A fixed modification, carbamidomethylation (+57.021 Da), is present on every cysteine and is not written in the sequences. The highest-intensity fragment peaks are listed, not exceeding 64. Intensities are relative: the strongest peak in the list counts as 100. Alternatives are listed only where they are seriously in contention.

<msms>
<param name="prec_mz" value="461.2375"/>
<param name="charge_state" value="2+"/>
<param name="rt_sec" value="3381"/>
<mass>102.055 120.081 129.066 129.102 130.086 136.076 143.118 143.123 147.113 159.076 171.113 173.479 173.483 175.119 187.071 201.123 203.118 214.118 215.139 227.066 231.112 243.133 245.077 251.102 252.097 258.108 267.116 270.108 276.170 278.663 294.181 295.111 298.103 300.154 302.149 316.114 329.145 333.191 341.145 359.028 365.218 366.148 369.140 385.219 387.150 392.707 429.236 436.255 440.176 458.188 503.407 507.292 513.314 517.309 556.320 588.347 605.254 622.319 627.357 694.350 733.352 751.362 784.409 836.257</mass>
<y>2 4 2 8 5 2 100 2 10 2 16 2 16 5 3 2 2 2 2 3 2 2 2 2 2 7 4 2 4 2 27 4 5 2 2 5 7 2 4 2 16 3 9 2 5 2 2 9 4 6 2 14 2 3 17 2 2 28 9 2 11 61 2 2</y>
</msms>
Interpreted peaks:
102.055,immonium E
120.081,immonium F
129.102,y1-18
130.086,y1-17
143.118,a2
147.113,y1
159.076,internal-DA-28
171.113,b2
187.071,internal-DA
214.118,internal-AAA
215.139,internal-LE-28
227.066,internal-ED-18
243.133,internal-LE
245.077,internal-ED
258.108,internal-DAA
276.170,y2-18
294.181,y2
298.103,internal-EDA-18
300.154,b3
316.114,internal-EDA
329.145,internal-DAAA
365.218,y3
387.150,internal-EDAA
436.255,y4
507.292,y5
622.319,y6
733.352,y7-18
751.362,y7
Putative peptide: GLEDAAAFK (0.99)
Modifications: none
Chemical formula: C41H64N10O14
Monoisotopic mass: 920.4603 Da
Bond coverage: 7 of 8
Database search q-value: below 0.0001
From protein: Enoyl reductase (ER) domain-containing protein (CHLRE_11g476550v5, A8J6Y3)
Location: 211-219
Precursor neutral mass: 920.460 Da
Order taken from the database: G1-L2

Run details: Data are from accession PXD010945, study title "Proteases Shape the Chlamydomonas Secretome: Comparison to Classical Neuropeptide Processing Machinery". Sample: Chlamydomonas reinhardtii. Experimental condition: material: soluble secretome of mating gametes; extract: SDS-PAGE gel slice, tryptic digest. The protease used was trypsin. Spectra were acquired by HCD fragmentation; the instrument was Orbitrap Fusion.